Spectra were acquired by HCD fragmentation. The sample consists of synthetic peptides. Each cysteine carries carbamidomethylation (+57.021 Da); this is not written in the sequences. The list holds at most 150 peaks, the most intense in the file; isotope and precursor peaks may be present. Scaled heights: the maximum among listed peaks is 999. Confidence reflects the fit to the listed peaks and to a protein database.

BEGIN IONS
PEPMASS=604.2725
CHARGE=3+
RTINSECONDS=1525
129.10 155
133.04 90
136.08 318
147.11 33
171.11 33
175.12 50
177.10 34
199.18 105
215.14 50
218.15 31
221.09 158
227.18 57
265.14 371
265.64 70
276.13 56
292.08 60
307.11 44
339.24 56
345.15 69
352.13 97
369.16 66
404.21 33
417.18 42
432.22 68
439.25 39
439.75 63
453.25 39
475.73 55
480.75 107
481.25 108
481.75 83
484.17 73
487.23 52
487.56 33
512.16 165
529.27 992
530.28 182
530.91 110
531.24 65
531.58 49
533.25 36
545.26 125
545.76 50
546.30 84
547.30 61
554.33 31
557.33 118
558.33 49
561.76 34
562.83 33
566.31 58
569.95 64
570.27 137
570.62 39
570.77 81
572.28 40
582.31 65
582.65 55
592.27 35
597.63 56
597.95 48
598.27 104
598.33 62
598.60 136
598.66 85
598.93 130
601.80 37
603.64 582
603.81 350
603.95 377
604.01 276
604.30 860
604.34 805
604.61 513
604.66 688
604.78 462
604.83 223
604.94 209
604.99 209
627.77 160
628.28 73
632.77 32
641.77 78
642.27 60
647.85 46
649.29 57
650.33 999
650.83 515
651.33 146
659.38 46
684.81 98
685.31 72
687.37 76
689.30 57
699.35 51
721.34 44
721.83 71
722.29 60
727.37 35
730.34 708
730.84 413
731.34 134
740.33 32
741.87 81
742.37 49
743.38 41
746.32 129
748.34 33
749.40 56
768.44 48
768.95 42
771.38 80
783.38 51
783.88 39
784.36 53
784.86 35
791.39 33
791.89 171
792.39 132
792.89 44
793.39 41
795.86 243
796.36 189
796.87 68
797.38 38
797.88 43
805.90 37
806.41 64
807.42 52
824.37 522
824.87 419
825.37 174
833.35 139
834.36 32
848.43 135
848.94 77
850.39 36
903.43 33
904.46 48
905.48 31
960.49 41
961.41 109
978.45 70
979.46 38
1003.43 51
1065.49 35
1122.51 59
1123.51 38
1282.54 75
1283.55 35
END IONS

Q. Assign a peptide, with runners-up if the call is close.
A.
- YGMCPLKGASGCPGAER (0.99)

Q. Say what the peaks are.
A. 133.04 = immonium C(cam); 136.08 = immonium Y; 175.12 = y1; 221.09 = b2; 265.14 = y5^2+; 265.64 = y5^2+ M+1; 292.08 = int(MC); 339.24 = int(PLK); 345.15 = y6^2+; 352.13 = b3; 417.18 = y8^2+; 432.22 = y4; 484.17 = a4; 487.23 = y14^3+; 487.56 = y14^3+ M+1; 512.16 = b4; 529.27 = y5; 530.28 = y5 M+1; 530.91 = y15^3+; 531.24 = y15^3+ M+1; 531.58 = y15^3+ M+2; 533.25 = b10^2+; 545.26 = y11^2+; 545.76 = y11^2+ M+1; 554.33 = int(PLKGAS); 561.76 = b11^2+; 598.27 = prec-H2O^3+; 598.60 = prec-NH3^3+; 598.93 = prec-NH3^3+ M+1; 601.80 = y12^2+; 632.77 = b12-H2O^2+; 641.77 = b12^2+; 642.27 = b12^2+ M+1; 650.33 = y13^2+; 650.83 = y13^2+ M+1; 651.33 = y13^2+ M+2; 689.30 = y6; 721.34 = y14-H2O^2+; 721.83 = y14-NH3^2+; 722.29 = b6; 730.34 = y14^2+; 730.84 = y14^2+ M+1; 731.34 = y14^2+ M+2; 746.32 = y7; 795.86 = y15^2+; 796.36 = y15^2+ M+1; 796.87 = y15^2+ M+2; 824.37 = y16^2+; 824.87 = y16^2+ M+1; 825.37 = y16^2+ M+2; 833.35 = y8; 834.36 = y8 M+1; 850.39 = b7; 961.41 = y10; 978.45 = b9; 979.46 = b9 M+1; 1065.49 = b10; 1122.51 = b11; 1123.51 = b11 M+1; 1282.54 = b12; 1283.55 = b12 M+1